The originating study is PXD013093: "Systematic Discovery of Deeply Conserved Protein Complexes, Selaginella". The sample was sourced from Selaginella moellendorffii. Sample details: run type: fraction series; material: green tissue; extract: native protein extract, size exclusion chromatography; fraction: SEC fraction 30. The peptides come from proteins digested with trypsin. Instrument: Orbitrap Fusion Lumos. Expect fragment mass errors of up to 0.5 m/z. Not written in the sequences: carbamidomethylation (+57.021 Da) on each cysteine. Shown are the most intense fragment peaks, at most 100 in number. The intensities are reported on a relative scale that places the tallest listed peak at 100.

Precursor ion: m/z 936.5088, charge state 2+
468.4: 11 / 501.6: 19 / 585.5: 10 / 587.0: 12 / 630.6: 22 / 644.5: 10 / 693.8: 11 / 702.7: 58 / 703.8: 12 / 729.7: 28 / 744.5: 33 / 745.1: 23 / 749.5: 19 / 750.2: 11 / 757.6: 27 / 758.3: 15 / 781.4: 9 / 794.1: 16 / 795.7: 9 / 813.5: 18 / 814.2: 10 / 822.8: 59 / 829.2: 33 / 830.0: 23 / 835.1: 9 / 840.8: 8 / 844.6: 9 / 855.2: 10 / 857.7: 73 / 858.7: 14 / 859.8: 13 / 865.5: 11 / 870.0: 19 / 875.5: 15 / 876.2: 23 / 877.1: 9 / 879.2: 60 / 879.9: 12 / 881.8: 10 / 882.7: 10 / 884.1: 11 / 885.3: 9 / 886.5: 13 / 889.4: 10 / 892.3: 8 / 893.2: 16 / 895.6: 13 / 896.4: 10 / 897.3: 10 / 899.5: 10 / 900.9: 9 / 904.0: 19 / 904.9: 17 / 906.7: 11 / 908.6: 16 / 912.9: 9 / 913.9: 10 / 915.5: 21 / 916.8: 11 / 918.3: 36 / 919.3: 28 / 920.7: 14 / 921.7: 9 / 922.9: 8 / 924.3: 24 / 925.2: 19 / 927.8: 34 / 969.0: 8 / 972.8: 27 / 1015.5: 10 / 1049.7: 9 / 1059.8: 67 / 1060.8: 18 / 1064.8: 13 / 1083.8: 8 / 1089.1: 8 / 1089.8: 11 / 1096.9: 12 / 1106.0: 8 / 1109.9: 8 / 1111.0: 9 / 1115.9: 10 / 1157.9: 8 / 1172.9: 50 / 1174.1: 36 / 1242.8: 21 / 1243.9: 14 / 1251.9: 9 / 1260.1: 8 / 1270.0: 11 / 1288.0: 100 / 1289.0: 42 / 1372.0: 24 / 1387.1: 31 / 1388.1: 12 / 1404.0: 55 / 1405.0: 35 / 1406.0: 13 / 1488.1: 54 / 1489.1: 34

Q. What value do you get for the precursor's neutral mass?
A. The value is 1871.003 Da, the product of (m/z − 1.00728) and 2.

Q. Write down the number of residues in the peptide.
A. It contains 18 residues.

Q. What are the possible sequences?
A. DLGVTVDLSDKVEGLGVR 99%

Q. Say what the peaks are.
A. y5 501.6 | b6 585.5 | y6 630.6 | y12++ 644.5 | y7 729.7 | b8-H2O 795.7 | y16++ 822.8 | y8-NH3 840.8 | y8 857.7 | y8 13C 858.7 | y17++ 879.2 | b9-H2O 882.7 | prec-H2O++ 927.8 | y9 972.8 | y10 1059.8 | y10 13C 1060.8 | y11 1172.9 | y11 13C 1174.1 | b12 1242.8 | b12 13C 1243.9 | y12 1288.0 | y12 13C 1289.0 | b13 1372.0 | y13 1387.1 | y13 13C 1388.1 | y14 1488.1 | y14 13C 1489.1

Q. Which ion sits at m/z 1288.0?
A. The signal at m/z 1288.0 corresponds to y12, namely the last 12 residues (DLSDKVEGLGVR), charge 1+.

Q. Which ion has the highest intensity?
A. The signal at m/z 1288.0 corresponds to y12, namely the last 12 residues (DLSDKVEGLGVR), charge 1+.

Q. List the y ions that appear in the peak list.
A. y5, y6, y7, y8, y9, y10, y11, y12, y13, y14, y16 and y17.

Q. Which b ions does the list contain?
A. b6, b12 and b13.